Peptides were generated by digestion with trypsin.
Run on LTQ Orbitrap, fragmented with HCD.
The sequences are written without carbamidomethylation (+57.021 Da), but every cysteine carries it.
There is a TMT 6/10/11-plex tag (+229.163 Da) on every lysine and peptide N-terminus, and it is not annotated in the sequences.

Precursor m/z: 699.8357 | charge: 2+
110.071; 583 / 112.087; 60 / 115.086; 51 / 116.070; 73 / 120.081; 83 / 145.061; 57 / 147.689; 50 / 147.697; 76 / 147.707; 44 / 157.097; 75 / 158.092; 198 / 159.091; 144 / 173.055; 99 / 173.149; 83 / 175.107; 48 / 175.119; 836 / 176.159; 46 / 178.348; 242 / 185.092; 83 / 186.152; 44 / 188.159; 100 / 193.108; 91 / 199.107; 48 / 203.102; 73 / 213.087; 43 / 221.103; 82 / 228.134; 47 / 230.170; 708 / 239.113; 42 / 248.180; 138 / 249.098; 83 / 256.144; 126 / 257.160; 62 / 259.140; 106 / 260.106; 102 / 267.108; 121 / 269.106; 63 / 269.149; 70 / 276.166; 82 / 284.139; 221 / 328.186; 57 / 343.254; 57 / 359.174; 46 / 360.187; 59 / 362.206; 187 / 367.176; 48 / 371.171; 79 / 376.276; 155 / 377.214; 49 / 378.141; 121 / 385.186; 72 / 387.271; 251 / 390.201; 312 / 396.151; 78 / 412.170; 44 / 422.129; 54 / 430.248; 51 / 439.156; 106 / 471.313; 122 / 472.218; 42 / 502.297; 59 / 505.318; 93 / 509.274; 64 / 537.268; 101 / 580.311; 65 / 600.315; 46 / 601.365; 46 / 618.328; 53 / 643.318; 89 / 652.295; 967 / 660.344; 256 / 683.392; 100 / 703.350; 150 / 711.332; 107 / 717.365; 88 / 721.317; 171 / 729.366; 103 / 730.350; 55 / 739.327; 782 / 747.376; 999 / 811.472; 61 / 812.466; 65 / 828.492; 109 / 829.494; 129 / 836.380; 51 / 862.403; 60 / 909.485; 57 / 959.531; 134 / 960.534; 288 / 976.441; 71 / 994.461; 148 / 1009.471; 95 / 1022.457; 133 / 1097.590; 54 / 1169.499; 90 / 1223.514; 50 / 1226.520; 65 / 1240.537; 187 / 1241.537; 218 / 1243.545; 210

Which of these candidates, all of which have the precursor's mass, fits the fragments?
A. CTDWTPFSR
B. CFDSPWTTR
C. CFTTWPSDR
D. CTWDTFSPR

B
The counts of b and y ions that match are 3 for A, 13 for B, 5 for C and 3 for D.

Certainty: firm, 99%
Peak assignments:
y1: 175.119
y2: 276.166
y3: 377.214
y5: 660.344
y6: 747.376
y7: 862.403
y8: 1009.471
b1: 390.201
b2: 537.268
b3: 652.295
b4: 739.327
b5: 836.380
b6: 1022.457
y1-NH3: 158.092
y2-NH3: 259.140
y3-NH3: 360.187
y5-NH3: 643.318
y6-H2O: 729.366
y6-NH3: 730.350
b4-H2O: 721.317
a1: 362.206
a2: 509.274
a4: 711.332
a6: 994.461
internal SP-CO: 157.097
internal TT-CO: 175.107
internal SP: 185.092
internal TT: 203.102
internal PW-CO: 256.144
internal PW: 284.139
internal PWT-H2O: 367.176
internal SPW: 371.171
internal PWT: 385.186
internal SPWT: 472.218
Imm-R-NH3: 112.087
Imm-F: 120.081
Imm-W: 159.091
cleaved tag: 230.170